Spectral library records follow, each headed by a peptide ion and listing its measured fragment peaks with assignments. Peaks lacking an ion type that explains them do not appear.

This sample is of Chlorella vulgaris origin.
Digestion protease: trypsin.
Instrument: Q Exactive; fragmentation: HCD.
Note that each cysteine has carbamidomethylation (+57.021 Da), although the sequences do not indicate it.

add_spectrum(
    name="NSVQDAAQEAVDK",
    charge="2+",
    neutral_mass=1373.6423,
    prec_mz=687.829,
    x=[101.071,129.102,130.086,147.113,173.092,174.087,183.076,184.072,200.102,201.087,202.081,228.134,258.108,262.140,282.145,283.140,300.155,301.150,361.208,432.245,561.287,760.381,831.419,946.447,1057.484,1074.503,1173.568],
    rel_int=[30,51,15,32,30,40,20,25,15,100,65,27,18,33,19,52,52,59,21,31,22,30,32,56,42,85,17],
    annotation=["imm. Q","y1-H2O","y1-NH3","y1","internal EA-CO","a2","internal EA-H2O","b2-H2O","internal AQ","internal EA","b2","internal VQ","internal QE","y2","internal EAV-H2O","b3-H2O","internal EAV","b3","y3","y4","y5","y7","y8","y9","y10-NH3","y10","y11"]
)
Match confidence: 0.99